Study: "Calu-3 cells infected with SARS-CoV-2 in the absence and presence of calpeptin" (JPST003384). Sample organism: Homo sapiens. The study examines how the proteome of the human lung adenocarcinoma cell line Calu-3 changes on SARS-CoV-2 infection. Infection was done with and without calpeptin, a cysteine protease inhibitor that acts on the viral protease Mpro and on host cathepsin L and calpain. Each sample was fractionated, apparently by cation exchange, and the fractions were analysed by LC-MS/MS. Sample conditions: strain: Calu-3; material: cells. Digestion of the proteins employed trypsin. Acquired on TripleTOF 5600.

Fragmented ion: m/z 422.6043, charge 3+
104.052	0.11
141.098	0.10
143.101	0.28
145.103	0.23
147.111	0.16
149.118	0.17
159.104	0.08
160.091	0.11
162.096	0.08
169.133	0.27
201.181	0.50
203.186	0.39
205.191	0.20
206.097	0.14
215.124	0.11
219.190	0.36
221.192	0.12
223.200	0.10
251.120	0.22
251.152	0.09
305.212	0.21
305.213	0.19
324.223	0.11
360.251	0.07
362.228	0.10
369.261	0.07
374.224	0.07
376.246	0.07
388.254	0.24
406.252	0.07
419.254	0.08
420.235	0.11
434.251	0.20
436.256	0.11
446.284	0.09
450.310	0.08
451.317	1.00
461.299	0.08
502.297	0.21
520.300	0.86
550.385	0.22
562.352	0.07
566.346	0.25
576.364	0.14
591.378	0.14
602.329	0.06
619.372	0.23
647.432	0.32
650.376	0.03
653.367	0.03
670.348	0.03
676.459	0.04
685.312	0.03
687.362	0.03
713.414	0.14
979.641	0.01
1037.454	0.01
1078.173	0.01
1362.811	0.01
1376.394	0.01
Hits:
- (itraq8)-GSLGPVK(itraq8) [0.45]
- (itraq8)-GSLGVPK(itraq8) [0.30]
Precursor neutral mass: 1264.791 Da
Marked peaks for the first candidate: 305.212 = tag ion; 324.223 = y3++; 362.228 = b1+; 451.317 = y1+; 550.385 = y2+; 562.352 = b3+; 591.378 = a4+; 619.372 = b4+; 647.432 = y3+